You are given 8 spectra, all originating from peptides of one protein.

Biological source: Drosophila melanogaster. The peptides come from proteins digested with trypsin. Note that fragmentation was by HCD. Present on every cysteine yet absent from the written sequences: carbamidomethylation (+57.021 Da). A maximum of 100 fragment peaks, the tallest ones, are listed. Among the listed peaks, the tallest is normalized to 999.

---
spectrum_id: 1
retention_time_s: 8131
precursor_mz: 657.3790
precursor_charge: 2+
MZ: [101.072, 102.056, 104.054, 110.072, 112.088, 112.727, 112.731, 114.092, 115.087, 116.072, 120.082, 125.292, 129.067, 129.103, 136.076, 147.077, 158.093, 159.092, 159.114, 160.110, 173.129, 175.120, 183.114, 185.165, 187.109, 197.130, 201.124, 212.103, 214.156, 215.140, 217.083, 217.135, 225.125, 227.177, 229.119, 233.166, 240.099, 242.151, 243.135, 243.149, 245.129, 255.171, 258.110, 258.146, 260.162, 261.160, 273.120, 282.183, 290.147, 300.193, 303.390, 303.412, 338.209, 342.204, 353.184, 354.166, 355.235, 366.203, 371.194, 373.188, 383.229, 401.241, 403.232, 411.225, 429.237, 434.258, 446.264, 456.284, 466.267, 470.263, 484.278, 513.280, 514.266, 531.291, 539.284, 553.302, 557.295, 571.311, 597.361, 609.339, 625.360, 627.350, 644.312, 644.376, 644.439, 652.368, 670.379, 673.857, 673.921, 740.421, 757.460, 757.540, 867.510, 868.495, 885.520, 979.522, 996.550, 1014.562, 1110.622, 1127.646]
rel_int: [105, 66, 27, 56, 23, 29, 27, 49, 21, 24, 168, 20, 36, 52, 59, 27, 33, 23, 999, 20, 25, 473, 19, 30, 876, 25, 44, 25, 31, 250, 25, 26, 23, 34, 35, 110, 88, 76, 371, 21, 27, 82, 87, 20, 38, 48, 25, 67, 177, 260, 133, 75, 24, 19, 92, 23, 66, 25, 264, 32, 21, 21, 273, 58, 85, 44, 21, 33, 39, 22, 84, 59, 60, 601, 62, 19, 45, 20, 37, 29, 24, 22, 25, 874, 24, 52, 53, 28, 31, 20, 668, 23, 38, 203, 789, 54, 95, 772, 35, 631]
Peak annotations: 175.120 y(1), 290.147 y(2), 403.232 y(3), 531.291 y(4), 644.376 y(5), 757.460 y(6), 885.520 y(7), 1014.562 y(8), 1127.646 y(9), 187.109 b(2), 300.193 b(3), 429.237 b(4), 557.295 b(5), 670.379 b(6), 158.093 y(1)-NH3, 273.120 y(2)-NH3, 513.280 y(4)-H2O, 514.266 y(4)-NH3, 627.350 y(5)-NH3, 867.510 y(7)-H2O, 868.495 y(7)-NH3, 434.258 y(7)-H2O++, 996.550 y(8)-H2O, 1110.622 y(9)-NH3, 282.183 b(3)-H2O, 411.225 b(4)-H2O, 539.284 b(5)-H2O, 652.368 b(6)-H2O, 159.114 a(2), 401.241 a(4), 201.124 int ID-CO, 214.156 int QL-CO, 215.140 int LE-CO, 225.125 int LE-H2O, 227.177 int LL, 229.119 int ID, 240.099 int EQ-H2O, 242.151 int QL, 243.135 int LE, 258.110 int EQ, 342.204 int VLE, 353.184 int LEQ-H2O, 355.235 int QLL, 371.194 int LEQ, 470.263 int VLEQ, 484.278 int LEQL, 101.072 Q immonium, 102.056 E immonium, 112.088 R-NH3 immonium
Proposed peptide: SVLEQLLQIDR
Match probability: 99%
Other candidates: n/a

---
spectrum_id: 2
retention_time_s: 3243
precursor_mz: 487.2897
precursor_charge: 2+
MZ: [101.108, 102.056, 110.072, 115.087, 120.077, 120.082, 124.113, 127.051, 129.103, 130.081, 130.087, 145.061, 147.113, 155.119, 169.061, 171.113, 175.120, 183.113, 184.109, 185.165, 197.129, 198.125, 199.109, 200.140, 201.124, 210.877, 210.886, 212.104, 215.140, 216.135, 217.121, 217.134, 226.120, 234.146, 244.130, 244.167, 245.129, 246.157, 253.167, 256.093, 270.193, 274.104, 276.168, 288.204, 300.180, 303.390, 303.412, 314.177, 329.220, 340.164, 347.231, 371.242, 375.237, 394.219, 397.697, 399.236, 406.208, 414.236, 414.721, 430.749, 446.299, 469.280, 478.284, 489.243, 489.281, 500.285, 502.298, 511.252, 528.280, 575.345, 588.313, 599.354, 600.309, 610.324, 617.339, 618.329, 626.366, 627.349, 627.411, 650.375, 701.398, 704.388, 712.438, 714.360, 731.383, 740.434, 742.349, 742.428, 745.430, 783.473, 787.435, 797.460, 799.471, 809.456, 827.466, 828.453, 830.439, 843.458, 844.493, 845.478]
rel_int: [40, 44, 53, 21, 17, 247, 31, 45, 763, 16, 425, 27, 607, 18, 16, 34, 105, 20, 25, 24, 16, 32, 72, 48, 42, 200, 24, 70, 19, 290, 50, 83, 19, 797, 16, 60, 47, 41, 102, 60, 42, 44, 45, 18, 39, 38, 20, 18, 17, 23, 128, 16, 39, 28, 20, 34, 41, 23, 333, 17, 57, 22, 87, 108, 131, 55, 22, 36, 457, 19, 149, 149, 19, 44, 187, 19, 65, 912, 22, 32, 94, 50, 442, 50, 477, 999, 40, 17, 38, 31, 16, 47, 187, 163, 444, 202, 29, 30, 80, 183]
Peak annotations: 147.113 y(1), 234.146 y(2), 347.231 y(3), 446.299 y(4), 575.345 y(5), 704.388 y(6), 430.749 y(7)++, 270.193 b(2), 399.236 b(3), 528.280 b(4), 627.349 b(5), 314.177 b(5)++, 740.434 b(6), 827.466 b(7), 414.236 b(7)++, 129.103 y(1)-H2O, 130.087 y(1)-NH3, 216.135 y(2)-H2O, 217.121 y(2)-NH3, 329.220 y(3)-H2O, 215.140 y(4)-NH3++, 843.458 y(7)-NH3, 253.167 b(2)-NH3, 511.252 b(4)-NH3, 610.324 b(5)-NH3, 809.456 b(7)-H2O, 371.242 a(3), 500.285 a(4), 599.354 a(5), 712.438 a(6), 799.471 a(7), 478.284 precursor-H2O++, 183.113 int LS-H2O, 201.124 int LS, 101.108 K immonium, 102.056 E immonium
Proposed peptide: LREEVLSK
Match probability: 99%
Other candidates: n/a
Further peaks fit a co-eluting peptide: FPNQNVTR (2+), giving 175.120 y(1), 245.129 b(2), 276.168 y(2), 375.237 y(3), 489.281 y(4), 617.339 y(5), 731.383 y(6)

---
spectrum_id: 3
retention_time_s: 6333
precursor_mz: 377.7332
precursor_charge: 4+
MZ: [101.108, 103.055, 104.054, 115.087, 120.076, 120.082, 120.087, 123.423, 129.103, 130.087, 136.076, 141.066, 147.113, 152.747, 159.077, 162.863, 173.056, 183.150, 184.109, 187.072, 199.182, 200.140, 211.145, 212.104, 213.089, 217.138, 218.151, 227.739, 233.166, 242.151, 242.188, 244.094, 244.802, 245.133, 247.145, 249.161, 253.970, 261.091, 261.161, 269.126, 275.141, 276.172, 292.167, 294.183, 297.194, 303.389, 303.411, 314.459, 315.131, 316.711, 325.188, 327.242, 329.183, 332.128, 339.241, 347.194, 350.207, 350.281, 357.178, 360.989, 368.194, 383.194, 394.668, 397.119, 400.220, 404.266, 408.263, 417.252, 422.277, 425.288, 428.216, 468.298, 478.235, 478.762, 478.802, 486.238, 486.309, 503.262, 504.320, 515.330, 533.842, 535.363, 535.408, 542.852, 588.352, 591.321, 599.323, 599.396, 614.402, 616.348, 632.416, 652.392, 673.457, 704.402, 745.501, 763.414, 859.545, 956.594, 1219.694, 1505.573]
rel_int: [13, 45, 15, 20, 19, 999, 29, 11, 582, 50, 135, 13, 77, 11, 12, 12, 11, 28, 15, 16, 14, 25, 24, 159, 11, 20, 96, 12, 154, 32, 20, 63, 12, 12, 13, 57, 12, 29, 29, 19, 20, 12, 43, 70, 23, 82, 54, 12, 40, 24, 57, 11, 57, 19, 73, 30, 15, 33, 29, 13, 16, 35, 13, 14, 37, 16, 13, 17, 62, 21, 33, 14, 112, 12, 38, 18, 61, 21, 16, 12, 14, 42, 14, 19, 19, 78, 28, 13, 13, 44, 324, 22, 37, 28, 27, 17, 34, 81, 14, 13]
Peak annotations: 147.113 y(1), 294.183 y(2), 422.277 y(3), 535.363 y(4), 632.416 y(5), 316.711 y(5)++, 745.501 y(6), 859.545 y(7), 956.594 y(8), 478.802 y(8)++, 542.852 y(9)++, 261.161 b(2), 325.188 b(5)++, 763.414 b(6), 129.103 y(1)-H2O, 130.087 y(1)-NH3, 276.172 y(2)-H2O, 404.266 y(3)-H2O, 233.166 a(2), 183.150 int IP-CO, 184.109 int PN-CO, 211.145 int IP, 212.104 int PN, 242.188 int LK, 292.167 int YK, 339.241 int PLK, 486.309 int PLKF, 503.262 int YKPN, 101.108 K immonium, 120.082 F immonium, 136.076 Y immonium
Proposed peptide: FLYKPNIPLKFK
Match probability: 99%
Other candidates: n/a
Further peaks fit a co-eluting peptide: ADGALLLMEAK (3+), giving 187.072 b(2), 218.151 y(2), 244.094 b(3), 315.131 b(4), 347.194 y(3), 428.216 b(5), 478.235 y(4), 591.321 y(5), 704.402 y(6)

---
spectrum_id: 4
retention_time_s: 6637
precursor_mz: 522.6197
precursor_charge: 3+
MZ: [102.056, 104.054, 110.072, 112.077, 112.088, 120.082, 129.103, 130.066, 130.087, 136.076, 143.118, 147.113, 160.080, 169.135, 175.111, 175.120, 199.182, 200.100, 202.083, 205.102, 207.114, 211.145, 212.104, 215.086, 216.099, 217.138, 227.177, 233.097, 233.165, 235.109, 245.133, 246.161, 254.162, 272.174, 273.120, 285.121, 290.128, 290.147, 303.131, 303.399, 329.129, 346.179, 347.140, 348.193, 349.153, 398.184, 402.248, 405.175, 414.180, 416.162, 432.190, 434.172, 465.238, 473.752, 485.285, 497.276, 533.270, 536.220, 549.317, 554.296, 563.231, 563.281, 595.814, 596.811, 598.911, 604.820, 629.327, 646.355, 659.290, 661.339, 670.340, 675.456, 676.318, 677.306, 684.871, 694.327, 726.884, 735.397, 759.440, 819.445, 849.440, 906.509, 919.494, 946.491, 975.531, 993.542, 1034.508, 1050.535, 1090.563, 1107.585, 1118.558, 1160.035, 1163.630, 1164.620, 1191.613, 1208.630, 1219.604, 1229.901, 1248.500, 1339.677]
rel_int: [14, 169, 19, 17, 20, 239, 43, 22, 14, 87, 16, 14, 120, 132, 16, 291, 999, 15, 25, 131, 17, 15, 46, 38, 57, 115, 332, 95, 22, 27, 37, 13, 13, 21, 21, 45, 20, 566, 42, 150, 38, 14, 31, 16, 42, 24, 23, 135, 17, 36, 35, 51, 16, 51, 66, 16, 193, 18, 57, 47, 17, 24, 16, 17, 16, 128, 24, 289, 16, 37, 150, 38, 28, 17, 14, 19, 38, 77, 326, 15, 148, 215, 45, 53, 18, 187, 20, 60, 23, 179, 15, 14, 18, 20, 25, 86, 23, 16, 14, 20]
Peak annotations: 175.120 y(1), 290.147 y(2), 405.175 y(3), 533.270 y(4), 646.355 y(5), 759.440 y(6), 906.509 y(7), 993.542 y(8), 497.276 y(8)++, 1107.585 y(9), 554.296 y(9)++, 1208.630 y(10), 604.820 y(10)++, 1339.677 y(11), 670.340 y(11)++, 726.884 y(12)++, 227.177 b(2), 273.120 y(2)-NH3, 629.327 y(5)-NH3, 975.531 y(8)-H2O, 1090.563 y(9)-NH3, 1191.613 y(10)-NH3, 595.814 y(10)-H2O++, 661.339 y(11)-H2O++, 199.182 a(2), 202.083 int NS, 205.102 int MT-CO, 207.114 int SF-CO, 215.086 int MT-H2O, 216.099 int TN, 217.138 int LM-CO, 233.097 int MT, 235.109 int SF, 245.133 int LM, 285.121 int TNS-H2O, 303.131 int TNS, 329.129 int MTN-H2O, 346.179 int LMT, 347.140 int MTN, 348.193 int SFL, 349.153 int NSF, 434.172 int MTNS, 104.054 M immonium, 112.088 R-NH3 immonium, 120.082 F immonium
Proposed peptide: LLMTNSFLLKDDR
Match probability: 99%
Other candidates: n/a
Further peaks fit a co-eluting peptide: VPNWFLNR (2+), giving 402.248 y(3), 549.317 y(4), 735.397 y(5), 849.440 y(6), 946.491 y(7)

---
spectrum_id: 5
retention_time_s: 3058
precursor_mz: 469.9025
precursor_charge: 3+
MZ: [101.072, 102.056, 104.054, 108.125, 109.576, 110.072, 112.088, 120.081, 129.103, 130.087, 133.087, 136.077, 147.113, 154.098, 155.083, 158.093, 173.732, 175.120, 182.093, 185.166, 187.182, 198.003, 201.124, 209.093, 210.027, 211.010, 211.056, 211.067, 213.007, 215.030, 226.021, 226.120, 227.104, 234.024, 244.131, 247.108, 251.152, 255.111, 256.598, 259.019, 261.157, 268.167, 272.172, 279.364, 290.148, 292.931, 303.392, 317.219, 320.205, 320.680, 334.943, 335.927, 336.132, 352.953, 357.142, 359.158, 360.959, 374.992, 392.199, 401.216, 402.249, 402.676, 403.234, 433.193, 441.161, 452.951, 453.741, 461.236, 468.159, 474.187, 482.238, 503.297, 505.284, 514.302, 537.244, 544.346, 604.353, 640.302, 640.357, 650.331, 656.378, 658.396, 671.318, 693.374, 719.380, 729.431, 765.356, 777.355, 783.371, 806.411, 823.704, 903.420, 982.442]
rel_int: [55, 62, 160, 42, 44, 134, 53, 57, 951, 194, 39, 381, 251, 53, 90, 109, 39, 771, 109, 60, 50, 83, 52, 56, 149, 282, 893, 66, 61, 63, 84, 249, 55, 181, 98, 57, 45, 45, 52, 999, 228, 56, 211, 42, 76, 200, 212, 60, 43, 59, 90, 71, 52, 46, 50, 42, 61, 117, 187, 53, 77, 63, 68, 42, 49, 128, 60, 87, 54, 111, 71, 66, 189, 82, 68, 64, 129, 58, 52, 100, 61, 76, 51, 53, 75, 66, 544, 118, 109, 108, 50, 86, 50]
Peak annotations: 147.113 y(1), 261.157 y(2), 392.199 y(3), 505.284 y(4), 604.353 y(5), 719.380 y(6), 806.411 y(7), 640.302 y(11)++, 244.131 b(2), 359.158 b(3), 474.187 b(4), 402.676 b(7)++, 903.420 b(8), 129.103 y(1)-H2O, 130.087 y(1)-NH3, 226.120 b(2)-H2O, 227.104 b(2)-NH3, 104.054 M immonium
Proposed peptide: KDDDKSDVLMNK
Match probability: 90%
Other candidates: n/a

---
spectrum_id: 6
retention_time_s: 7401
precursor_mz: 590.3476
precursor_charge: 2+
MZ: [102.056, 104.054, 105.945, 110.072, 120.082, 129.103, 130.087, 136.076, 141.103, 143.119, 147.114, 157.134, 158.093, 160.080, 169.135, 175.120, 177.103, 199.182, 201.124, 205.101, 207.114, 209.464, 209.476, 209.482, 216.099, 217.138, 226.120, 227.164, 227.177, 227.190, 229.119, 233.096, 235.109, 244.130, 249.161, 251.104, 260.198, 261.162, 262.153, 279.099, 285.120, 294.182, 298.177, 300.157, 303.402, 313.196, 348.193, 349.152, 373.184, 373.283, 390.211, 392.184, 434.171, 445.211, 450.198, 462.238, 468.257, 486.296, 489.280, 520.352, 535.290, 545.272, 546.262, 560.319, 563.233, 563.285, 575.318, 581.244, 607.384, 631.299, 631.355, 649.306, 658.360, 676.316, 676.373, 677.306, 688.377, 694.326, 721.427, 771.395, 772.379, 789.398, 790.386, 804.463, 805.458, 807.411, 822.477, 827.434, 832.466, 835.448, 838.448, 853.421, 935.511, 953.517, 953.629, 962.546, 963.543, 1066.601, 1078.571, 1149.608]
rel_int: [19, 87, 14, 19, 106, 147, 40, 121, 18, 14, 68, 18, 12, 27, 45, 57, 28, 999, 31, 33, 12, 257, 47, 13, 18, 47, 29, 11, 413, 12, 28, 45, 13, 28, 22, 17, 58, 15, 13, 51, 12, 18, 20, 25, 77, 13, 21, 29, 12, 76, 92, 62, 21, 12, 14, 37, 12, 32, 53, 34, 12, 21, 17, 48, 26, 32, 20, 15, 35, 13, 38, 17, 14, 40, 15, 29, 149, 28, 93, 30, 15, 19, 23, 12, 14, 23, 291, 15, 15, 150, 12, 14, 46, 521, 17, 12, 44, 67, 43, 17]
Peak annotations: 147.114 y(1), 260.198 y(2), 373.283 y(3), 520.352 y(4), 607.384 y(5), 721.427 y(6), 822.477 y(7), 953.517 y(8), 1066.601 y(9), 227.177 b(2), 807.411 b(7), 129.103 y(1)-H2O, 130.087 y(1)-NH3, 804.463 y(7)-H2O, 935.511 y(8)-H2O, 468.257 y(8)-H2O++, 789.398 b(7)-H2O, 790.386 b(7)-NH3, 199.182 a(2), 205.101 int MT-CO, 207.114 int SF-CO, 216.099 int TN, 233.096 int MT, 235.109 int SF, 261.162 int FL, 348.193 int SFL, 349.152 int NSF, 434.171 int MTNS, 450.198 int TNSF, 462.238 int NSFL, 104.054 M immonium, 120.082 F immonium
Proposed peptide: LLMTNSFLLK
Match probability: 99%
Other candidates: n/a
Further peaks fit a co-eluting peptide: LLYDLADKFGAAVGASR (3+), giving 175.120 y(1), 262.153 y(2), 390.211 y(4), 489.280 y(5), 560.319 y(6), 631.355 y(7), 688.377 y(8), 835.448 y(9), 963.543 y(10), 1078.571 y(11), 1149.608 y(12)

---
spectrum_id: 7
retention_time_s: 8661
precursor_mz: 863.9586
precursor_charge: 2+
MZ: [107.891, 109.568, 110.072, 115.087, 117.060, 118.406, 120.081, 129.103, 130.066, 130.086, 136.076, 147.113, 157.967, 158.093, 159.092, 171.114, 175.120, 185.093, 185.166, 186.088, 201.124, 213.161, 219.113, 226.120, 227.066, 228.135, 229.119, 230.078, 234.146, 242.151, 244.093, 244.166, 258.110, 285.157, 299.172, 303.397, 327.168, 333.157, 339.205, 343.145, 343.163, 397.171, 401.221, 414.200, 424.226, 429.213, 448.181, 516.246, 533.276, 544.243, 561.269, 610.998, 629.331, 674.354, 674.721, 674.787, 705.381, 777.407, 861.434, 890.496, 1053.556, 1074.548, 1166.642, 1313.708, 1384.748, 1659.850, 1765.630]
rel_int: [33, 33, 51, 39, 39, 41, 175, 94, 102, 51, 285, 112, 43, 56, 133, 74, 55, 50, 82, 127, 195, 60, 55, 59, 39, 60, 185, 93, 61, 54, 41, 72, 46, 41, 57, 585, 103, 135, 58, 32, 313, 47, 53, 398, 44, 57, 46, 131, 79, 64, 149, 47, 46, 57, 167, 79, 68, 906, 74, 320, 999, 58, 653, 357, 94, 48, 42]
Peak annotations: 175.120 y(1), 777.407 y(7), 890.496 y(8), 1053.556 y(9), 1166.642 y(10), 1313.708 y(11), 1384.748 y(12), 229.119 b(2), 343.163 b(3), 414.200 b(4), 561.269 b(5), 674.354 b(6), 158.093 y(1)-NH3, 397.171 b(4)-NH3, 544.243 b(5)-NH3, 201.124 a(2), 533.276 a(5), 186.088 int NA, 219.113 int AF, 228.135 int LN, 299.172 int LNA, 333.157 int NAF, 424.226 int FIY, 120.081 F immonium, 136.076 Y immonium
Proposed peptide: DLNAFIYLPFGFGPR
Match probability: 99%
Other candidates: n/a

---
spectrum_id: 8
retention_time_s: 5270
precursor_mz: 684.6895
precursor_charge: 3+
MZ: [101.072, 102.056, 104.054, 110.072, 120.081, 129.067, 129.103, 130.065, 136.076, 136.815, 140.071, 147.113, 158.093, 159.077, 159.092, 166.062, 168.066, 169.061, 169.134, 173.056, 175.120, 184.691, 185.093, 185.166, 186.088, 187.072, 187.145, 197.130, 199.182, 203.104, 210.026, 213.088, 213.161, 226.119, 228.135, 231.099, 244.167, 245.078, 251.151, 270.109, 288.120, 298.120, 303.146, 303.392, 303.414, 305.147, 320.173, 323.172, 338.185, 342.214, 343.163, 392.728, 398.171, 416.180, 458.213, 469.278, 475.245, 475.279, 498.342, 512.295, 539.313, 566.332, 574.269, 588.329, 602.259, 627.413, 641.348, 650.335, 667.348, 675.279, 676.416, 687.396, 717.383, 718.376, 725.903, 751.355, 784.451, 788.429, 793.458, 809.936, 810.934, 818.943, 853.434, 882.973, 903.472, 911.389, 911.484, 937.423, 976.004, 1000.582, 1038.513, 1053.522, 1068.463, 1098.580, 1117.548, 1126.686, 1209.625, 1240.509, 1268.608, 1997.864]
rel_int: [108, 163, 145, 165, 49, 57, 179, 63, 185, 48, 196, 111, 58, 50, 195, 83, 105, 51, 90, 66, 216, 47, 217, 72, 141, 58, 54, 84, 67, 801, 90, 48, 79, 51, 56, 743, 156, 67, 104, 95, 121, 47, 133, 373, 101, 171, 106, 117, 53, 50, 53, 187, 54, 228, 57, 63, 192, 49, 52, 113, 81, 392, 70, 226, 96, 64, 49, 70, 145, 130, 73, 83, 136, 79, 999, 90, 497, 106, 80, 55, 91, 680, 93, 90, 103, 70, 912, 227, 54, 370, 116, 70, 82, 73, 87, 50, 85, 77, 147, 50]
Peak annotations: 175.120 y(1), 338.185 y(2), 475.245 y(3), 588.329 y(4), 687.396 y(5), 784.451 y(6), 392.728 y(6)++, 1098.580 y(10), 725.903 y(13)++, 818.943 y(14)++, 882.973 y(15)++, 911.484 y(16)++, 976.004 y(17)++, 231.099 b(2), 288.120 b(3), 416.180 b(4), 602.259 b(5), 1268.608 b(12), 158.093 y(1)-NH3, 320.173 y(2)-H2O, 458.213 y(3)-NH3, 717.383 y(13)-NH3++, 809.936 y(14)-H2O++, 213.088 b(2)-H2O, 270.109 b(3)-H2O, 398.171 b(4)-H2O, 203.104 a(2), 574.269 a(5), 129.067 int GA, 159.077 int EG-CO, 169.061 int EG-H2O, 169.134 int PV-CO, 185.166 int VI-CO, 186.088 int GQ, 187.072 int EG, 197.130 int PV, 213.161 int VI, 251.151 int IH, 539.313 int WPVR, 101.072 Q immonium, 102.056 E immonium, 110.072 H immonium, 136.076 Y immonium, 159.092 W immonium
Proposed peptide: TEGQWPVRGGAEPVIHYR
Match probability: 99%
Other candidates: n/a

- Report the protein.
  Probable cytochrome P450 12c1, mitochondrial (Cyp12c1, Q9VVR9).

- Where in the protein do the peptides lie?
  TEGQWPVRGGAEPVIHYR (108-125), SVLEQLLQIDR (300-310), LREEVLSK (349-356), LLMTNSFLLK (413-422), LLMTNSFLLKDDR (413-425), KDDDKSDVLMNK (442-453), DLNAFIYLPFGFGPR (454-468), FLYKPNIPLKFK (507-518).

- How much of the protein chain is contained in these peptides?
  17% of the sequence (89 out of 524 residues).